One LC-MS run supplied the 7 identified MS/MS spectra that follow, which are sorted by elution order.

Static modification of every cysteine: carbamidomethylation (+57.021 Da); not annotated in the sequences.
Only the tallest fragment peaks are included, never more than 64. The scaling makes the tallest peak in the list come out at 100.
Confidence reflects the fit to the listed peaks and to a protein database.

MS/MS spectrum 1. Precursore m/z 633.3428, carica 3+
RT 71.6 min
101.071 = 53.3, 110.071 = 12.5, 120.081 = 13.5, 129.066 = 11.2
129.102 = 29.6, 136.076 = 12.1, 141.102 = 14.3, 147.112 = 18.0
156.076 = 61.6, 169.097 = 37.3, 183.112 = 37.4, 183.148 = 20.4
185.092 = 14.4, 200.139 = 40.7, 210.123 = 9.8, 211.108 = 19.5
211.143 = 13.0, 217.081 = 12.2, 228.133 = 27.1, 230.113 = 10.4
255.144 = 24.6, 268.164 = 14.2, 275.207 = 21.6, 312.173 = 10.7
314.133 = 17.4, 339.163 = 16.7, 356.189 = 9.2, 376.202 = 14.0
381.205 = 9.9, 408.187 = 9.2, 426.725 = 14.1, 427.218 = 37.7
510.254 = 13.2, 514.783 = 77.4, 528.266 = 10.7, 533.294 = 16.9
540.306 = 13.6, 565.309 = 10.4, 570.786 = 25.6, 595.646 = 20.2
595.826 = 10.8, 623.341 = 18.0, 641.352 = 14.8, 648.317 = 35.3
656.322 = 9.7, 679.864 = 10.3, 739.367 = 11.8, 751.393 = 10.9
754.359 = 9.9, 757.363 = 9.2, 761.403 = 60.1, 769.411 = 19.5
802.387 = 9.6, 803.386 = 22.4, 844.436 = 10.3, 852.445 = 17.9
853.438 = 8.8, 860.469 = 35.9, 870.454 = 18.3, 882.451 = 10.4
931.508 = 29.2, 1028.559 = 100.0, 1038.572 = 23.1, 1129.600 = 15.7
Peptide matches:
1) LPSELTQTPAVLDEEKK (0.95)
PTMs: none | Mass error: +1.1 ppm | Matched intensity: 64%
Assignments: 147.112 = y1; 275.207 = y2; 533.294 = y4; 648.317 = y5; 761.403 = y6; 381.205 = y6++; 860.469 = y7; 931.508 = y8; 1028.559 = y9; 514.783 = y9++; 1129.600 = y10; 565.309 = y10++; 679.864 = y12++; 844.436 = y15++; 595.646 = y16+++; 211.143 = b2; 427.218 = b4; 540.306 = b5; 641.352 = b6; 769.411 = b7; 870.454 = b8; 129.102 = y1-H2O; 623.341 = b6-H2O; 751.393 = b7-H2O; 852.445 = b8-H2O; 853.438 = b8-NH3; 183.148 = a2; 141.102 = int PA-CO; 169.097 = int PA; 185.092 = int PS; 217.081 = int SE; 230.113 = int TQ; 268.164 = int PAV; 314.133 = int PSE; 528.266 = int PSELT; 656.322 = int PSELTQ; 101.071 = Imm-Q

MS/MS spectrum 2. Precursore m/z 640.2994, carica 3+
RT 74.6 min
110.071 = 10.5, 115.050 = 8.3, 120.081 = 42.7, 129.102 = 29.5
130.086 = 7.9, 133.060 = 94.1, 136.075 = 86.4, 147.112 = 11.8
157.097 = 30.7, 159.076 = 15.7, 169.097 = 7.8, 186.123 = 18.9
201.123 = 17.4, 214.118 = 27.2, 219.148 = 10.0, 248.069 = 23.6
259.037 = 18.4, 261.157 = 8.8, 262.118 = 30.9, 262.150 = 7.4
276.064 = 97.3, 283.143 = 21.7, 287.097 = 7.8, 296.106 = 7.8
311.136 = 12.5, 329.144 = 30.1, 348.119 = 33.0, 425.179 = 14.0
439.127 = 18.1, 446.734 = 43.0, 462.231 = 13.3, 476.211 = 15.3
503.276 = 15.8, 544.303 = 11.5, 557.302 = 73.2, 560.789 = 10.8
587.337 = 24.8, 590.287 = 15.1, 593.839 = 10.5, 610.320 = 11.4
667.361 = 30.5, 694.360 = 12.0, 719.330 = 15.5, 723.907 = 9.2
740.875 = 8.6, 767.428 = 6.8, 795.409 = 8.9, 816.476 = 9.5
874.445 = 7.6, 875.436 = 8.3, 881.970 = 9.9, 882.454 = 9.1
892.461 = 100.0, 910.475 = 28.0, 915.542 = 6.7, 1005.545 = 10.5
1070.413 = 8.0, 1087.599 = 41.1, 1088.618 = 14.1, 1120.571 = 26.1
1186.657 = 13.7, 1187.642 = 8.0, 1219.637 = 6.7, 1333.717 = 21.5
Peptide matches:
1) DCYFNVDIPTHPAQNK (0.99)
PTMs: only the fixed ones | Mass error: +4.4 ppm | Matched intensity: 57% | Protein match: Survival protein SurE-like phosphatase/nucleotidase domain-containing protein (AXG93_2931s1500, A0A176VVX2) | Location: 241-256
Assignments: 147.112 = y1; 261.157 = y2; 557.302 = y5; 694.360 = y6; 795.409 = y7; 892.461 = y8; 446.734 = y8++; 1005.545 = y9; 503.276 = y9++; 1120.571 = y10; 560.789 = y10++; 1219.637 = y11; 610.320 = y11++; 740.875 = y13++; 276.064 = b2; 439.127 = b3; 129.102 = y1-H2O; 130.086 = y1-NH3; 874.445 = y8-H2O; 875.436 = y8-NH3; 248.069 = a2; 169.097 = int PA; 262.118 = int FN; 283.143 = int YF-CO; 311.136 = int YF; 329.144 = int NVD; 425.179 = int YFN; 476.211 = int FNVD; 110.071 = Imm-H; 120.081 = Imm-F; 136.075 = Imm-Y
Probably co-isolated: VGGGDSIFVGDVTKPETLK, charge 3, m/z 640.34; its peaks: 157.097 = b2; 214.118 = b3; 587.337 = y5; 816.476 = y7; 915.542 = y8; 1087.599 = y10; 1186.657 = y11

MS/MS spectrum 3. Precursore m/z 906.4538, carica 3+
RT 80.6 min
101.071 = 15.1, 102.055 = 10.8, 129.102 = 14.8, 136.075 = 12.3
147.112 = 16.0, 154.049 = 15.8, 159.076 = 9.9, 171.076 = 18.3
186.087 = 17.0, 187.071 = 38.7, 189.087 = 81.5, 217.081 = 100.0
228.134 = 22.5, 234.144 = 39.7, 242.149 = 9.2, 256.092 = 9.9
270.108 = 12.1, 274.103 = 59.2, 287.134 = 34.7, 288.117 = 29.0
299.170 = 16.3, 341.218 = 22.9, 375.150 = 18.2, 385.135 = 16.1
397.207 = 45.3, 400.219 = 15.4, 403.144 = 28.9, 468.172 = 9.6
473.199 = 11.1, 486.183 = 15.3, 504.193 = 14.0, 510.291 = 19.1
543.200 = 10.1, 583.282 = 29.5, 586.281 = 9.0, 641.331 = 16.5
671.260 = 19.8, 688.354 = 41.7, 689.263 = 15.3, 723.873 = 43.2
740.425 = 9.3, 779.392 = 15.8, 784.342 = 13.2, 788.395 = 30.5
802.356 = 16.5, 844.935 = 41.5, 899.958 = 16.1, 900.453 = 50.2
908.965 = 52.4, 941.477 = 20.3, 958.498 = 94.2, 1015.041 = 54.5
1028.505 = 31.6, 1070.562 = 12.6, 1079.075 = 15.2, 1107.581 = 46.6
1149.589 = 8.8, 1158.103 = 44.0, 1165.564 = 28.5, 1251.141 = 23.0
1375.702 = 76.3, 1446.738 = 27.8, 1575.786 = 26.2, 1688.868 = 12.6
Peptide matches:
1) SEGETGQIVQIEAPIHSSNVMLYSK (0.99)
PTMs: none | Mass error: +0.7 ppm | Matched intensity: 95%
Assignments: 147.112 = y1; 234.144 = y2; 397.207 = y3; 510.291 = y4; 641.331 = y5; 941.477 = y8; 1028.505 = y9; 1165.564 = y10; 583.282 = y10++; 1375.702 = y12; 688.354 = y12++; 1446.738 = y13; 723.873 = y13++; 1575.786 = y14; 788.395 = y14++; 1688.868 = y15; 844.935 = y15++; 908.965 = y16++; 958.498 = y17++; 1015.041 = y18++; 1079.075 = y19++; 1107.581 = y20++; 1158.103 = y21++; 1251.141 = y23++; 217.081 = b2; 274.103 = b3; 403.144 = b4; 504.193 = b5; 802.356 = b8; 129.102 = y1-H2O; 779.392 = y14-H2O++; 899.958 = y16-H2O++; 1070.562 = y19-NH3++; 1149.589 = y21-NH3++; 256.092 = b3-H2O; 385.135 = b4-H2O; 486.183 = b5-H2O; 543.200 = b6-H2O; 671.260 = b7-H2O; 784.342 = b8-H2O; 189.087 = a2; 375.150 = a4; 900.453 = p-H2O+++; 159.076 = int TG; 186.087 = int GQ; 187.071 = int EG; 228.134 = int VQ; 242.149 = int QI; 270.108 = int GET-H2O; 287.134 = int TGQ; 288.117 = int GET; 299.170 = int GQI; 341.218 = int QIV; 400.219 = int TGQI; 101.071 = Imm-Q; 102.055 = Imm-E; 136.075 = Imm-Y

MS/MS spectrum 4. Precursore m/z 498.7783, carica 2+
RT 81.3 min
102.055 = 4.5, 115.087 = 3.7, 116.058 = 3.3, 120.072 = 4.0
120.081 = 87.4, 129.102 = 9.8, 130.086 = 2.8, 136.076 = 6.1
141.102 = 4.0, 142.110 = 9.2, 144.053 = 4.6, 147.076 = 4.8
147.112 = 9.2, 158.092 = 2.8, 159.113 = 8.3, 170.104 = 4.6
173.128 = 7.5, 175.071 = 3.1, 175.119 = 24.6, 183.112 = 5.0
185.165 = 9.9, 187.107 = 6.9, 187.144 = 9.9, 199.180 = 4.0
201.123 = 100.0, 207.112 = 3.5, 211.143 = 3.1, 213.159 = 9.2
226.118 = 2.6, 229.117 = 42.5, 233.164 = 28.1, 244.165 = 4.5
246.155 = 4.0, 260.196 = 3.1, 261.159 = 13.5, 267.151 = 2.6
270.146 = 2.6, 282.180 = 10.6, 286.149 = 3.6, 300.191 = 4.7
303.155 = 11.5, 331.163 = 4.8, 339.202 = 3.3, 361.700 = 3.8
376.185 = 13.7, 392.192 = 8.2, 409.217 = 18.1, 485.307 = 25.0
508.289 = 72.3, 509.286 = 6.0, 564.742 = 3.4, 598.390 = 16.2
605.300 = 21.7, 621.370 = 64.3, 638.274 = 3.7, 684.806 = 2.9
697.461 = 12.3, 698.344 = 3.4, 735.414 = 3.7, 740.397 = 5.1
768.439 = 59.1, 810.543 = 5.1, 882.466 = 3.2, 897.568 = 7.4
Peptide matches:
1) DLFIVYAR (0.99)
PTMs: none | Mass error: -2.0 ppm | Matched intensity: 66%
Assignments: 175.119 = y1; 246.155 = y2; 409.217 = y3; 508.289 = y4; 621.370 = y5; 768.439 = y6; 229.117 = b2; 376.185 = b3; 158.092 = y1-NH3; 392.192 = y3-NH3; 201.123 = a2; 185.165 = int IV-CO; 213.159 = int IV; 233.164 = int LF-CO; 261.159 = int LF; 120.081 = Imm-F; 136.076 = Imm-Y

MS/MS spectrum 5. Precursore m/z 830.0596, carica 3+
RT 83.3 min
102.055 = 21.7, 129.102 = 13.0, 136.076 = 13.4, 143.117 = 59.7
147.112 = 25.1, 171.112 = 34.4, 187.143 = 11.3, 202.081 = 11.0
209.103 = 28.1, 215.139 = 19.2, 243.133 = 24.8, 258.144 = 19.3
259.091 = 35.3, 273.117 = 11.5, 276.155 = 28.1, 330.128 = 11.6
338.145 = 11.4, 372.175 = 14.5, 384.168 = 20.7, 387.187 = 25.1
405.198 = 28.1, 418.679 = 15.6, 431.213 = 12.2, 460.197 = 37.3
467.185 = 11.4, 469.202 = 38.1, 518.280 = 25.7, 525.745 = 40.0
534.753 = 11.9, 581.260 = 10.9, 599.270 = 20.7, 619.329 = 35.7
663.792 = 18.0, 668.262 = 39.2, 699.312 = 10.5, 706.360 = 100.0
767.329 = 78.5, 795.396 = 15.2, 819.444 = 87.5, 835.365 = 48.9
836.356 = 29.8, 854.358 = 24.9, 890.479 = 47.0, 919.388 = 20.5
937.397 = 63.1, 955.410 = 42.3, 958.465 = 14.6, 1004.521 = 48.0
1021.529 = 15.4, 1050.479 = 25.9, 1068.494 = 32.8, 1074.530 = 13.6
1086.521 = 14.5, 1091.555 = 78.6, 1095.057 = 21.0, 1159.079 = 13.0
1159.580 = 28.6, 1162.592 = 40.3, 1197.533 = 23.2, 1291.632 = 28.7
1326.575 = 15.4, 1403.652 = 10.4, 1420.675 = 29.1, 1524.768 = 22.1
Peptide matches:
1) AHEESNVSTIEEASNALSTLEEK (0.99)
PTMs: none | Mass error: -1.7 ppm | Matched intensity: 82%
Assignments: 147.112 = y1; 276.155 = y2; 405.198 = y3; 518.280 = y4; 619.329 = y5; 706.360 = y6; 819.444 = y7; 890.479 = y8; 1004.521 = y9; 1091.555 = y10; 1162.592 = y11; 1291.632 = y12; 1420.675 = y13; 209.103 = b2; 338.145 = b3; 467.185 = b4; 668.262 = b6; 767.329 = b7; 384.168 = b7++; 854.358 = b8; 955.410 = b9; 1068.494 = b10; 534.753 = b10++; 1197.533 = b11; 599.270 = b11++; 1326.575 = b12; 663.792 = b12++; 699.312 = b13++; 835.365 = b16++; 129.102 = y1-H2O; 258.144 = y2-H2O; 387.187 = y3-H2O; 1074.530 = y10-NH3; 1403.652 = y13-NH3; 836.356 = b8-H2O; 418.679 = b8-H2O++; 937.397 = b9-H2O; 469.202 = b9-H2O++; 1050.479 = b10-H2O; 525.745 = b10-H2O++; 187.143 = int TI-CO; 202.081 = int SN; 215.139 = int TI; 243.133 = int IE; 259.091 = int EE; 273.117 = int ASN; 330.128 = int EEA; 372.175 = int IEE; 431.213 = int STIE; 102.055 = Imm-E

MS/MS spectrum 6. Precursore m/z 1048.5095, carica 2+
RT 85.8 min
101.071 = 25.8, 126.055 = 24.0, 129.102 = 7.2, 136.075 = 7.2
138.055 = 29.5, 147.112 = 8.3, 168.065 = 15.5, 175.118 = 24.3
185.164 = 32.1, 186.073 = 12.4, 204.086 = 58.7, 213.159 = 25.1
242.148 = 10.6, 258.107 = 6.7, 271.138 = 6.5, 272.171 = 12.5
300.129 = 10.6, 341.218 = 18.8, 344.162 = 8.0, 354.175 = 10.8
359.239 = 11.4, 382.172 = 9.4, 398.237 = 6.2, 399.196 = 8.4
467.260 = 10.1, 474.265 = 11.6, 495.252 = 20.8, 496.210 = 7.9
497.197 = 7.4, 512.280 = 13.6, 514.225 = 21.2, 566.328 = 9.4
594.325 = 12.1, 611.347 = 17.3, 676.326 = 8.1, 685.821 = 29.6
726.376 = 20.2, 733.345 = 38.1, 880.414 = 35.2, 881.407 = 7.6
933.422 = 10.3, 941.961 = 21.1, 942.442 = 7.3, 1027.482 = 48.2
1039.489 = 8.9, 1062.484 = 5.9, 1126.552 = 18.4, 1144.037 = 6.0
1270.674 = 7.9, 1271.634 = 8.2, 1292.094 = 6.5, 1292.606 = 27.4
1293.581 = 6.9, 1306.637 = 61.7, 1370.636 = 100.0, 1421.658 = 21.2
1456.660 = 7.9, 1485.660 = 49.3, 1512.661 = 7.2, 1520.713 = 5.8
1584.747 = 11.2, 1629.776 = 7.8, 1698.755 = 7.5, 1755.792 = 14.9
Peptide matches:
1) VLQGNVDPM[Oxidation]VFFGSDDAIR (0.99)
PTMs: oxidation on M9 | Mass error: +0.0 ppm | Matched intensity: 63% | Protein match: Uroporphyrinogen decarboxylase (AXG93_4170s1160, A0A176VNX3) | Location: 347-365
Assignments: 175.118 = y1; 359.239 = y3; 474.265 = y4; 676.326 = y6; 733.345 = y7; 880.414 = y8; 1027.482 = y9; 1126.552 = y10; 1370.636 = y12; 685.821 = y12++; 1485.660 = y13; 1755.792 = y16; 213.159 = b2; 341.218 = b3; 398.237 = b4; 512.280 = b5; 611.347 = b6; 726.376 = b7; 1306.637 = y12-CH4SO; 1421.658 = y13-CH4SO; 933.422 = y17-H2O++; 495.252 = b5-NH3; 594.325 = b6-NH3; 185.164 = a2; 242.148 = int LQ; 271.138 = int GNV; 300.129 = int QGN; 344.162 = int PM[Oxidation]V; 399.196 = int QGNV; 101.071 = Imm-Q

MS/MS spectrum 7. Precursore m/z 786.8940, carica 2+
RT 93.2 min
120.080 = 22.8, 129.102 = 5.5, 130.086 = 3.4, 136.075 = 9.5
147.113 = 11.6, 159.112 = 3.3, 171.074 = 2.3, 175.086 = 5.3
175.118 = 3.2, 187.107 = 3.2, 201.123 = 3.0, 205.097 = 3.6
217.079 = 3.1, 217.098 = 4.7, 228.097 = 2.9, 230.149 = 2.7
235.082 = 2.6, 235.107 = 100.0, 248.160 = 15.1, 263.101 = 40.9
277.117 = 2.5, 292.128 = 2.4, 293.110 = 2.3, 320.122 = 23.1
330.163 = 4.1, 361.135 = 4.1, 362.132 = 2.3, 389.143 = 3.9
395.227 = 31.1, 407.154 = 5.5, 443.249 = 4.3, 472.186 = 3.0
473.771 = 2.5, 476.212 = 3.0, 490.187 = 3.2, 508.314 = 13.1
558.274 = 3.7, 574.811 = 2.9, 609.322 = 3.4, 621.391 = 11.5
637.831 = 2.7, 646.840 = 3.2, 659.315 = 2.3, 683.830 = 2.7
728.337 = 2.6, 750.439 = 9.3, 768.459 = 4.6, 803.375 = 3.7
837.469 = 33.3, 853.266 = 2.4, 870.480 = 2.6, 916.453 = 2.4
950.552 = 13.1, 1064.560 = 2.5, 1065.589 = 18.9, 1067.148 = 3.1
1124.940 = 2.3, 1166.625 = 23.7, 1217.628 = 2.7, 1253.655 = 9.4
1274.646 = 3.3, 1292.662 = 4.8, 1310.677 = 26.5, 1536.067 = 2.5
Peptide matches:
1) DFGSTDLSELIFTK (0.99)
PTMs: none | Mass error: +1.0 ppm | Matched intensity: 79%
Assignments: 147.113 = y1; 248.160 = y2; 395.227 = y3; 508.314 = y4; 621.391 = y5; 750.439 = y6; 837.469 = y7; 950.552 = y8; 1166.625 = y10; 1253.655 = y11; 1310.677 = y12; 263.101 = b2; 320.122 = b3; 407.154 = b4; 129.102 = y1-H2O; 130.086 = y1-NH3; 230.149 = y2-H2O; 574.811 = y10-H2O++; 1292.662 = y12-H2O; 646.840 = y12-H2O++; 389.143 = b4-H2O; 490.187 = b5-H2O; 235.107 = a2; 292.128 = a3; 201.123 = int LS; 205.097 = int FG; 217.079 = int TD; 330.163 = int TDL; 361.135 = int GSTD; 443.249 = int LSEL; 120.080 = Imm-F

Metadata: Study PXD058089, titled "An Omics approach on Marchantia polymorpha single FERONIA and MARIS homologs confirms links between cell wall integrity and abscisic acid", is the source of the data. The material is from Marchantia polymorpha. The study compares Marchantia polymorpha knock-down mutants of the FERONIA homolog (Mpfer-1) and the MARIS homolog (Mpmri-1) with wild-type Tak-1 and Tak-2 by transcriptomics and proteomics. It asks how these cell wall integrity components regulate defense and abscisic acid responses. Experimental condition: run type: fraction series; material: thallus with rhizoids; pooled conditions: Tak-1, Tak-2, Mpfer-1, Mpmri-1; extract: strong cation exchange fractionation; fraction: SCX fraction 6. Proteins were cut into peptides with trypsin. The spectra come from Q Exactive Plus, and fragmentation was by HCD.